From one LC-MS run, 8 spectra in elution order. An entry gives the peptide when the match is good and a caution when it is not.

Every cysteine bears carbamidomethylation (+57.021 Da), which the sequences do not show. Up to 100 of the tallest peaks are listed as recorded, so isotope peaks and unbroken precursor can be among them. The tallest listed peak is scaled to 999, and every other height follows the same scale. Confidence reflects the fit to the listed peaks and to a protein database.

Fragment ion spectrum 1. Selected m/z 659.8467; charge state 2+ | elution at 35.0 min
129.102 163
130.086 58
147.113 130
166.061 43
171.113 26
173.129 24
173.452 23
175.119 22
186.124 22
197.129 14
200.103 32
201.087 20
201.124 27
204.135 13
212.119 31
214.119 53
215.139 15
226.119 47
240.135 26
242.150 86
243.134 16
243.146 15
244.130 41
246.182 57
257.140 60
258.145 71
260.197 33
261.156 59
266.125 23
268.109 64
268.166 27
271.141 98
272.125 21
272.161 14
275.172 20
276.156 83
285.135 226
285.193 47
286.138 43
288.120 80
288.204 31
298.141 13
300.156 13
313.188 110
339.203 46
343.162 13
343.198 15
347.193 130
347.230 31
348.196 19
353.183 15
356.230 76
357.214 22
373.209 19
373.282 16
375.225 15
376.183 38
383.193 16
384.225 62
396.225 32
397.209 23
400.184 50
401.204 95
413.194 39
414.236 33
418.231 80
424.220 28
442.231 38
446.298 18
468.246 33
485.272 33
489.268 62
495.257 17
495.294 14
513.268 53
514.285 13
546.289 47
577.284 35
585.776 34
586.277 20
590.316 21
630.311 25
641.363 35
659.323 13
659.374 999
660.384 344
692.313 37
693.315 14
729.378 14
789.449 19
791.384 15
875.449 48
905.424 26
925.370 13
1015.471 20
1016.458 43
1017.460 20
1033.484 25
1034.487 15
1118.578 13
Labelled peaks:
| m/z | ion |
|---|---|
| 147.11 | y1 +K |
| 261.16 | y2 +N |
| 376.18 | y3 +N(deam) |
| 489.27 | y4 +I |
| 590.32 | y5 +T |
| 875.45 | y8 +GEV |
| 1118.58 | y10 +DK |
| 201.12 | b2 +VT |
| 630.31 | b6 |
| 729.38 | b7 +V |
| 129.10 | y1-H2O |
| 130.09 | y1-NH3 |
| 243.15 | y2-H2O |
| 244.13 | y2-NH3 |
| 401.20 | y7-NH3 2+ |
| 298.14 | b3-H2O |
| 173.13 | a2 |
Sequence: VTDKGEVTIN(deam)NK 0.95
Calculated mass: 1317.6776 Da; Order not shown by the fragments: V1-T2, D3-K4, G5-E6

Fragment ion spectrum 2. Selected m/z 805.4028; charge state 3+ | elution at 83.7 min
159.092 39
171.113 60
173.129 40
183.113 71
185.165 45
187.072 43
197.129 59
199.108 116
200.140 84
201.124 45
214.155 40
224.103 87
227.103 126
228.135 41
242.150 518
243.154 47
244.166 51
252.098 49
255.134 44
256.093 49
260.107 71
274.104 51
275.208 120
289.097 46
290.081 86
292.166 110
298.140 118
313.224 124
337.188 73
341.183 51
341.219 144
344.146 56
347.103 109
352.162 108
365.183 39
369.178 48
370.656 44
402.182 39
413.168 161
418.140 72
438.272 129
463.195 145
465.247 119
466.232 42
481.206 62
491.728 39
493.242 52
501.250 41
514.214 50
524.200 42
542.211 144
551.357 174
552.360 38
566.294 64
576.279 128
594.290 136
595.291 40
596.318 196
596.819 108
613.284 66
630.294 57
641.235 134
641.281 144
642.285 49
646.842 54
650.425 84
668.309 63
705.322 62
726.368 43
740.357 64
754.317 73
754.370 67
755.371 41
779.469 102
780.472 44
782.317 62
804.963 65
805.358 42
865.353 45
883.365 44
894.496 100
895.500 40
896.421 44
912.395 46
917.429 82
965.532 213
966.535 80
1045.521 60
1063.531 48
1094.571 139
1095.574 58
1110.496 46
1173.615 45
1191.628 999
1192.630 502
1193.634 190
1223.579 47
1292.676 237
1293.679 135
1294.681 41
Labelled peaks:
| m/z | ion |
|---|---|
| 275.21 | y2 +KK |
| 438.27 | y3 +Y |
| 551.36 | y4 +L |
| 650.43 | y5 +V |
| 779.47 | y6 +E |
| 894.50 | y7 +D |
| 965.53 | y8 +A |
| 1094.57 | y9 +E |
| 1191.63 | y10 +P |
| 596.32 | y10 2+ |
| 1292.68 | y11 +T |
| 646.84 | y11 2+ |
| 242.15 | b3 +AGI |
| 341.22 | b4 +V |
| 501.25 | b5 +C |
| 630.29 | b6 +E |
| 912.40 | b10 |
| 1223.58 | b13 +PIT |
| 1173.62 | y10-H2O |
| 214.16 | a3 |
| 313.22 | a4 |
| 171.11 | int(GI) |
| 187.07 | int(EG) |
| 199.11 | int(TP) |
| 227.10 | int(PE) |
| 252.10 | int(N(-nh3)GP) |
| 260.11 | int(VC) |
| 290.08 | int(CE) |
| 292.17 | int(YK) |
| 298.14 | int(PEA) |
| 344.15 | int(DEV) |
| 347.10 | int(CEG) |
| 365.18 | int(N(-nh3)GPI) |
| 413.17 | int(PEAD) |
| 418.14 | int(CEGA) |
| 542.21 | int(PEADE) |
| 641.28 | int(PEADEV) |
| 243.15 | b3 iso1 |
| 552.36 | y4 iso1 |
| 596.82 | y10 2+ iso1 |
| 642.29 | int(PEADEV) iso1 |
| 780.47 | y6 iso1 |
| 895.50 | y7 iso1 |
| 966.54 | y8 iso1 |
| 1095.57 | y9 iso1 |
| 1192.63 | y10 iso1 |
| 1193.63 | y10 iso2 |
| 1293.68 | y11 iso1 |
| 1294.68 | y11 iso2 |
Sequence: AGIVCEGAN(-nh3)GPITPEADEVLYKK 0.70

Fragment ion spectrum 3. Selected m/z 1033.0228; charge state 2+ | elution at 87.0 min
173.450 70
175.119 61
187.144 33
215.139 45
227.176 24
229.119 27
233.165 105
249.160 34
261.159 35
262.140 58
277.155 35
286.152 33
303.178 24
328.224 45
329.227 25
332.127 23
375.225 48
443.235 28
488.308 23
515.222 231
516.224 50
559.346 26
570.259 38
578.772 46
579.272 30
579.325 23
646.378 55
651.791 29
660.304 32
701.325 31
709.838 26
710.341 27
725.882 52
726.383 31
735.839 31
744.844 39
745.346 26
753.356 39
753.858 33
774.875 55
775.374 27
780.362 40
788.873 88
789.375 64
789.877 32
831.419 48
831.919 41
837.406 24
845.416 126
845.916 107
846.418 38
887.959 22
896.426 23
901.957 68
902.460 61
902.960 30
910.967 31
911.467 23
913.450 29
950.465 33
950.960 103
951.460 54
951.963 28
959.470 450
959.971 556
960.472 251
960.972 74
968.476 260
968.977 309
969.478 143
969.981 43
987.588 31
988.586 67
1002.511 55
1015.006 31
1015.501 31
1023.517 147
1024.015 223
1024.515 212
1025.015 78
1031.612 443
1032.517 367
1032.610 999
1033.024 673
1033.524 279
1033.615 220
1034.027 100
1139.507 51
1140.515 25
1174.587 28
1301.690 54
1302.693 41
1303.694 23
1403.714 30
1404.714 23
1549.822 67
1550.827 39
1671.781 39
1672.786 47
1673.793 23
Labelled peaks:
| m/z | ion |
|---|---|
| 262.14 | y2 +DK |
| 375.23 | y3 +L |
| 488.31 | y4 +L |
| 559.35 | y5 +A |
| 646.38 | y6 +S |
| 1549.82 | y13 |
| 286.15 | b2 +RE |
| 515.22 | b4 +ND |
| 913.45 | b7 +RIE |
| 578.77 | b9 2+ +NE |
| 660.30 | b10 2+ +Y |
| 709.84 | b11 2+ +V |
| 753.36 | b12 2+ +S |
| 788.87 | b13 2+ +A |
| 845.42 | b14 2+ +L |
| 901.96 | b15 2+ +L |
| 959.47 | b16 2+ +D |
| 896.43 | b7-NH3 |
| 1139.51 | b9-NH3 |
| 570.26 | b9-NH3 2+ |
| 651.79 | b10-NH3 2+ |
| 701.33 | b11-NH3 2+ |
| 744.84 | b12-NH3 2+ |
| 780.36 | b13-NH3 2+ |
| 1672.79 | b14-NH3 |
| 950.47 | b16-H2O 2+ |
| 950.96 | b16-NH3 2+ |
| 1023.52 | p-H2O 2+ |
| 1024.02 | p-NH3 2+ |
| 1032.52 | p 2+ |
| 227.18 | int(LL) |
| 229.12 | int(LD) |
| 516.22 | b4 iso1 |
| 579.27 | b9 2+ iso1 |
| 710.34 | b11 2+ iso1 |
| 745.35 | b12-NH3 2+ iso1 |
| 753.86 | b12 2+ iso1 |
| 789.38 | b13 2+ iso1 |
| 789.88 | b13 2+ iso2 |
| 845.92 | b14 2+ iso1 |
| 846.42 | b14 2+ iso2 |
| 902.46 | b15 2+ iso1 |
| 902.96 | b15 2+ iso2 |
| 951.46 | b16-NH3 2+ iso1 |
| 951.96 | b16-NH3 2+ iso2 |
| 959.97 | b16 2+ iso1 |
| 960.47 | b16 2+ iso2 |
| 960.97 | b16 2+ iso3 |
| 1024.52 | p-NH3 2+ iso1 |
| 1025.02 | p-NH3 2+ iso2 |
| 1033.02 | p 2+ iso1 |
| 1033.52 | p 2+ iso2 |
| 1034.03 | p 2+ iso3 |
| 1140.52 | b9-NH3 iso1 |
| 1550.83 | y13 iso1 |
| 1673.79 | b14-NH3 iso1 |
Sequence: RENDRIENEYVSALLDK with an M+1 precursor 0.99
Calculated mass: 2063.0283 Da; Order not shown by the fragments: R1-E2, N3-D4, R5-E7, N8-E9

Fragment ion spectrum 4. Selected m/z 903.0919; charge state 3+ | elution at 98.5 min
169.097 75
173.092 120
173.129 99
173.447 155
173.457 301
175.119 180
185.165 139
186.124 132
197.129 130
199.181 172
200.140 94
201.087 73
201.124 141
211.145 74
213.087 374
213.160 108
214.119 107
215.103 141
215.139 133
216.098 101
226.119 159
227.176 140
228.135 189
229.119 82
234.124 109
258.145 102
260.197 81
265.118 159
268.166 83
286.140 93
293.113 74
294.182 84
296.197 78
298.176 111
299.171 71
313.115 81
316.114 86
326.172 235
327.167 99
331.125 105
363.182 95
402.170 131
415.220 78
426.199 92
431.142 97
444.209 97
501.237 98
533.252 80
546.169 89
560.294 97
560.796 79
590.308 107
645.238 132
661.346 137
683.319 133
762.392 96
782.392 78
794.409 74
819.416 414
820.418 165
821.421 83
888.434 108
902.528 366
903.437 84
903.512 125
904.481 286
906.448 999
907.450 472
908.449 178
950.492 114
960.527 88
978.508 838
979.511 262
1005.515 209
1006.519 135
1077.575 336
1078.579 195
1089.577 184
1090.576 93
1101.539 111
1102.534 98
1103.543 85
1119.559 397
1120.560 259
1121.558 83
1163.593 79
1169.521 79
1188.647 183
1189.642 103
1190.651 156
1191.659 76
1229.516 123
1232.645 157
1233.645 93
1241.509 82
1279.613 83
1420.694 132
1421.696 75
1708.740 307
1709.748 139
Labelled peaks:
| m/z | ion |
|---|---|
| 175.12 | y1 +R |
| 363.18 | y3 +GM |
| 590.31 | y5 +NI |
| 661.35 | y6 +A |
| 762.39 | y7 +T |
| 819.42 | y8 +G |
| 906.45 | y9 +S |
| 1005.52 | y10 +V |
| 1119.56 | y11 +N |
| 1232.65 | y12 +I |
| 215.10 | b2 +VD |
| 286.14 | b3 +A |
| 645.24 | b6 +EDD |
| 888.43 | y9-H2O |
| 1101.54 | y11-H2O |
| 258.15 | a3 |
| 299.17 | int(ANI) |
| 313.12 | int(TND-H2O) |
| 316.11 | int(DAE) |
| 331.13 | int(TND) |
| 431.14 | int(DAED) |
| 444.21 | int(DITN) |
| 820.42 | y8 iso1 |
| 821.42 | y8 iso2 |
| 907.45 | y9 iso1 |
| 908.45 | y9 iso2 |
| 1006.52 | y10 iso1 |
| 1102.53 | y11-H2O iso1 |
| 1103.54 | y11-H2O iso2 |
| 1120.56 | y11 iso1 |
| 1121.56 | y11 iso2 |
| 1233.65 | y12 iso1 |
Sequence: VDAEDDITNDTN(deam)GIINVSGTANIGMR with an M+1 precursor 0.75 or VDAEDDITN(deam)DTNGIINVSGTANIGMR with an M+1 precursor 0.15

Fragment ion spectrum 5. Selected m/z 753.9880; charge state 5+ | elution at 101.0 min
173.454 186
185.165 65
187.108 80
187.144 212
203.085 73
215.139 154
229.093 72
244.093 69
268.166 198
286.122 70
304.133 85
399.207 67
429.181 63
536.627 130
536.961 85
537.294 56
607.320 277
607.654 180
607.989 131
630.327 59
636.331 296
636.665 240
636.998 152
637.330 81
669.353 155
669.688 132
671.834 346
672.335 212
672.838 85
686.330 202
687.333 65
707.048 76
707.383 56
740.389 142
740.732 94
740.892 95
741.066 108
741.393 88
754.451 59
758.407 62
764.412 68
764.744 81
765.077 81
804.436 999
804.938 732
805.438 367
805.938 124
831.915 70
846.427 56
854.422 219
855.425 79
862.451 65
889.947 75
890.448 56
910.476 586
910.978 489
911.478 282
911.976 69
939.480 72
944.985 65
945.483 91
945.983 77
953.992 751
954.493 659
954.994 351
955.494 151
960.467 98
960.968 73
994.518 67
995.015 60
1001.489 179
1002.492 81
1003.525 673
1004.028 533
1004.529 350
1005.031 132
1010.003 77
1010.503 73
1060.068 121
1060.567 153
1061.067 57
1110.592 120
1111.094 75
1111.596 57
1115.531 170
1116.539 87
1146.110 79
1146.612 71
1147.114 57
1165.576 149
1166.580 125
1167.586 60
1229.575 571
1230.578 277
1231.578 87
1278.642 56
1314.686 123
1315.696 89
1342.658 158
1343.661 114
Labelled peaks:
| m/z | ion |
|---|---|
| 804.44 | y14 2+ |
| 536.63 | y14 3+ |
| 910.48 | y16 2+ +PD |
| 607.32 | y16 3+ |
| 953.99 | y17 2+ +S |
| 636.33 | y17 3+ |
| 1003.53 | y18 2+ +V |
| 669.35 | y18 3+ |
| 1060.07 | y19 2+ +I |
| 707.05 | y19 3+ |
| 1110.59 | y20 2+ +T |
| 740.73 | y20 3+ |
| 1146.11 | y21 2+ +A |
| 764.41 | y21 3+ |
| 944.99 | y17-H2O 2+ |
| 945.48 | y17-NH3 2+ |
| 994.52 | y18-H2O 2+ |
| 187.11 | int(VS) |
| 187.14 | int(TI-CO) |
| 203.09 | int(MA) |
| 215.14 | int(TI) |
| 286.12 | int(MAT-H2O) |
| 304.13 | int(MAT) |
| 536.96 | y14 3+ iso1 |
| 537.29 | y14 3+ iso2 |
| 607.65 | y16 3+ iso1 |
| 607.99 | y16 3+ iso2 |
| 636.67 | y17 3+ iso1 |
| 637.00 | y17 3+ iso2 |
| 637.33 | y17 3+ iso3 |
| 669.69 | y18 3+ iso1 |
| 707.38 | y19 3+ iso1 |
| 741.07 | y20 3+ iso1 |
| 764.74 | y21 3+ iso1 |
| 765.08 | y21 3+ iso2 |
| 804.94 | y14 2+ iso1 |
| 805.44 | y14 2+ iso2 |
| 805.94 | y14 2+ iso3 |
| 910.98 | y16 2+ iso1 |
| 911.48 | y16 2+ iso2 |
| 911.98 | y16 2+ iso3 |
| 945.98 | y17-NH3 2+ iso1 |
| 954.49 | y17 2+ iso1 |
| 954.99 | y17 2+ iso2 |
| 955.49 | y17 2+ iso3 |
| 995.02 | y18-H2O 2+ iso1 |
| 1004.03 | y18 2+ iso1 |
| 1004.53 | y18 2+ iso2 |
| 1005.03 | y18 2+ iso3 |
| 1060.57 | y19 2+ iso1 |
| 1061.07 | y19 2+ iso2 |
| 1111.09 | y20 2+ iso1 |
| 1111.60 | y20 2+ iso2 |
| 1146.61 | y21 2+ iso1 |
| 1147.11 | y21 2+ iso2 |
Sequence: QLGMTRPAFGGN(deam)LMATIVSPDHRPQMATVRPGVMK 0.45 or Q(deam)LGMTRPAFGGNLMATIVSPDHRPQMATVRPGVMK 0.35
The peaks do not settle the modification site.

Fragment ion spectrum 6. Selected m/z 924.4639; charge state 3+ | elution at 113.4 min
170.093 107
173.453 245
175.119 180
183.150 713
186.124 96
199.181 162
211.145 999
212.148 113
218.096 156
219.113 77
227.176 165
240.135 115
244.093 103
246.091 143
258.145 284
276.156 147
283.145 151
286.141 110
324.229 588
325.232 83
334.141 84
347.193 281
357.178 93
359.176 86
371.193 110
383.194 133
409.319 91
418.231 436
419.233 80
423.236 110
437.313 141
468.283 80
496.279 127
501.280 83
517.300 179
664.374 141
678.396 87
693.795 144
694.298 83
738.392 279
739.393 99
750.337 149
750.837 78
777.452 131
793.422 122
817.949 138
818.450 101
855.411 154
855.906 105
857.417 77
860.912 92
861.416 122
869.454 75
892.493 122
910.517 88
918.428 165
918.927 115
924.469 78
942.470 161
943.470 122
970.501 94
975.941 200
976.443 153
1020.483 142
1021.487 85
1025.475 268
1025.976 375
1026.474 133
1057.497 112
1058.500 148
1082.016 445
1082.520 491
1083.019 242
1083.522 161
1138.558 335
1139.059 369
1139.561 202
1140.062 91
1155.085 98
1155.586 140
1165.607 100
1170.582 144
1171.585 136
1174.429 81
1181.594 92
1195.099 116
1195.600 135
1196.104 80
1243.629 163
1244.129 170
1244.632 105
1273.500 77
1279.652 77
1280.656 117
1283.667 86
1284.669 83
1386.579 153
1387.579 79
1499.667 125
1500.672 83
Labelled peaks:
| m/z | ion |
|---|---|
| 276.16 | y2 +EK |
| 347.19 | y3 +A |
| 418.23 | y4 +A |
| 517.30 | y5 +V |
| 664.37 | y6 +F |
| 777.45 | y7 +L |
| 860.91 | y15 2+ |
| 918.43 | y16 2+ +D |
| 975.94 | y17 2+ +D |
| 1025.48 | y18 2+ +V |
| 1082.02 | y19 2+ +I |
| 1138.56 | y20 2+ +I |
| 1195.10 | y21 2+ +L |
| 1243.63 | y22 2+ +P |
| 286.14 | b3 +N(deam)GI |
| 383.19 | b4 +P |
| 496.28 | b5 +L |
| 258.15 | a3 |
| 468.28 | a5 |
| 924.47 | p 3+ |
| 324.23 | int(IPL) |
| 371.19 | int(VAAE) |
| 437.31 | int(IPLI) |
| 325.23 | int(IPL) iso1 |
| 419.23 | y4 iso1 |
| 861.42 | y15 2+ iso1 |
| 918.93 | y16 2+ iso1 |
| 976.44 | y17 2+ iso1 |
| 1025.98 | y18 2+ iso1 |
| 1026.47 | y18 2+ iso2 |
| 1082.52 | y19 2+ iso1 |
| 1083.02 | y19 2+ iso2 |
| 1083.52 | y19 2+ iso3 |
| 1139.06 | y20 2+ iso1 |
| 1139.56 | y20 2+ iso2 |
| 1140.06 | y20 2+ iso3 |
| 1195.60 | y21 2+ iso1 |
| 1196.10 | y21 2+ iso2 |
| 1244.13 | y22 2+ iso1 |
| 1244.63 | y22 2+ iso2 |
Sequence: N(deam)GIPLIIVDDENRENEGDLFVAAEK 0.50 or N(deam)GIPLIIVDDENRENEGDIFVAAEK 0.50
The I/L forms fit the peaks equally well.

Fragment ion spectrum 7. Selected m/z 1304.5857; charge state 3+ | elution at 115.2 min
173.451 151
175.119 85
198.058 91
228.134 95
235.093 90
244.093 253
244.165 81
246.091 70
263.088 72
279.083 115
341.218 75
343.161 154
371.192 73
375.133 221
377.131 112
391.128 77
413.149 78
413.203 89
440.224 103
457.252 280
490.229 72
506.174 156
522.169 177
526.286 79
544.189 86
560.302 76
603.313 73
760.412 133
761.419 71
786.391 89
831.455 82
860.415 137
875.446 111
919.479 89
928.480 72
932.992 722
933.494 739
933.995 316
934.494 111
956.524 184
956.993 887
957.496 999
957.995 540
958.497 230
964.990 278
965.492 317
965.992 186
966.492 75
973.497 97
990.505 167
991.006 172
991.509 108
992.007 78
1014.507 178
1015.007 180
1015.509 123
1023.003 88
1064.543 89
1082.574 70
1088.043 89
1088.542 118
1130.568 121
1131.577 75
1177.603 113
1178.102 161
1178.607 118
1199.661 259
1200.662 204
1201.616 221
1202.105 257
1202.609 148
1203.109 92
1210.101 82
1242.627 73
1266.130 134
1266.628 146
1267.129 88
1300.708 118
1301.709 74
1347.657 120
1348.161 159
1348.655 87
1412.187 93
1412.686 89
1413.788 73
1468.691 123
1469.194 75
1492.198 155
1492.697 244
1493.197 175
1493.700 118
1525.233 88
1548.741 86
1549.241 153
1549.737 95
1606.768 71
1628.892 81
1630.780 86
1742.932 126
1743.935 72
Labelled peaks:
| m/z | ion |
|---|---|
| 175.12 | y1 +R |
| 457.25 | y4 +PQG |
| 919.48 | y8 |
| 1130.57 | y10 +PN |
| 928.48 | y17 2+ |
| 956.99 | y18 2+ +G |
| 1014.51 | y19 2+ +N(deam) |
| 1088.04 | y20 2+ +F |
| 1201.62 | y23 2+ +GGL |
| 1266.13 | y24 2+ +E |
| 1347.66 | y25 2+ +Y |
| 1412.19 | y26 2+ +E |
| 1492.20 | y27 2+ +C |
| 1548.74 | y28 2+ +L |
| 279.08 | b2 +MM(ox) |
| 522.17 | b4 +NE |
| 440.22 | y4-NH3 |
| 228.13 | int(GGL) |
| 244.09 | int(EGG) |
| 371.19 | int(QLE) |
| 375.13 | int(NEM) |
| 391.13 | int(M(ox)NE) |
| 957.50 | y18 2+ iso1 |
| 958.00 | y18 2+ iso2 |
| 958.50 | y18 2+ iso3 |
| 1015.01 | y19 2+ iso1 |
| 1015.51 | y19 2+ iso2 |
| 1088.54 | y20 2+ iso1 |
| 1131.58 | y10 iso1 |
| 1266.63 | y24 2+ iso1 |
| 1267.13 | y24 2+ iso2 |
| 1348.16 | y25 2+ iso1 |
| 1348.66 | y25 2+ iso2 |
| 1412.69 | y26 2+ iso1 |
| 1492.70 | y27 2+ iso1 |
| 1493.20 | y27 2+ iso2 |
| 1493.70 | y27 2+ iso3 |
| 1549.24 | y28 2+ iso1 |
| 1549.74 | y28 2+ iso2 |
Sequence: MM(ox)NEMYLCEYEGGLFN(deam)GGAAQLERPNAFLMPQGR 0.45 or M(ox)MNEMYLCEYEGGLFN(deam)GGAAQLERPNAFLMPQGR 0.30 or MMNEM(ox)YLCEYEGGLFN(deam)GGAAQLERPNAFLMPQGR 0.25
The peaks do not settle the modification site.

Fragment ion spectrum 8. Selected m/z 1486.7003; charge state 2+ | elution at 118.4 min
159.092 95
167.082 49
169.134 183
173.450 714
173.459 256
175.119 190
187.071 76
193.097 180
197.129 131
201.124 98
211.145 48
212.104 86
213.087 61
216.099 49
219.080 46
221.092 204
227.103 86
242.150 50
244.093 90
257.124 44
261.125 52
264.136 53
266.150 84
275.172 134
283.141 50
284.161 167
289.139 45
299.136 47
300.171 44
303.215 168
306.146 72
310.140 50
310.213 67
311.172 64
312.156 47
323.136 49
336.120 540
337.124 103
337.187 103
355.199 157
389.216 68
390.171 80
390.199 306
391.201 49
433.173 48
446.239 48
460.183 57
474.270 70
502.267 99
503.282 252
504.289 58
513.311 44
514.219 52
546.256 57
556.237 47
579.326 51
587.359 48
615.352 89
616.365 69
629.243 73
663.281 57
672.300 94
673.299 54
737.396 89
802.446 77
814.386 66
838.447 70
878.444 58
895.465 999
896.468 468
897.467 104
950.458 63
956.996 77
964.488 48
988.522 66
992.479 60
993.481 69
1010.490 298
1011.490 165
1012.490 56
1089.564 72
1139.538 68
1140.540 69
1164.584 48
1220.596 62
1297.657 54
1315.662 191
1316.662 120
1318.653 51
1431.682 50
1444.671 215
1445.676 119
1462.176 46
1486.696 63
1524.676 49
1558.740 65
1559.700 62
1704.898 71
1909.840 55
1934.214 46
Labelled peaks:
| m/z | ion |
|---|---|
| 175.12 | y1 +R |
| 303.22 | y2 +K |
| 579.33 | y4 +FE |
| 737.40 | y6 +SA |
| 838.45 | y7 +T |
| 895.47 | y8 +G |
| 1010.49 | y9 +N(deam) |
| 1139.54 | y10 +E |
| 1444.67 | y13 +GTF |
| 1559.70 | y14 +D |
| 221.09 | b2 +GY |
| 336.12 | b3 +D |
| 546.26 | b5 +LP |
| 950.46 | b9 |
| 878.44 | y8-NH3 |
| 992.48 | y9-H2O |
| 193.10 | a2 |
| 266.15 | int(PVS-H2O) |
| 284.16 | int(PVS) |
| 306.15 | int(SAF) |
| 310.21 | int(LPV) |
| 355.20 | int(PVSA) |
| 389.22 | int(AFLG) |
| 502.27 | int(PVSAF) |
| 615.35 | int(PVSAFL) |
| 337.12 | b3 iso1 |
| 896.47 | y8 iso1 |
| 897.47 | y8 iso2 |
| 993.48 | y9-H2O iso1 |
| 1011.49 | y9 iso1 |
| 1012.49 | y9 iso2 |
| 1140.54 | y10 iso1 |
| 1445.68 | y13 iso1 |
Sequence: GYDLPVSAFLGYEDGTFEN(deam)GTSAFEKR with an M+1 precursor 0.90
Calculated mass: 2970.3559 Da; Order not shown by the fragments: G1-Y2, L4-P5, V6-F9, L10-E13, G15-F17, S22-A23, F24-E25

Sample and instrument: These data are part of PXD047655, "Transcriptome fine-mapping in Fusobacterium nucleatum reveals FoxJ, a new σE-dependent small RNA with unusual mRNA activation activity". Species: Fusobacterium nucleatum subsp. nucleatum ATCC 23726. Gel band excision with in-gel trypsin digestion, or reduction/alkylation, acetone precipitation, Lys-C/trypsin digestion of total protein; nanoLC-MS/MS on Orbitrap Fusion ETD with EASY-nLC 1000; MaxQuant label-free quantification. Experimental condition: strain: ATCC 23726; material: cells; genome: NZ_CP028109.1. enzyme=trypsin. Acquisition details: instrument Orbitrap Fusion, fragmentation HCD.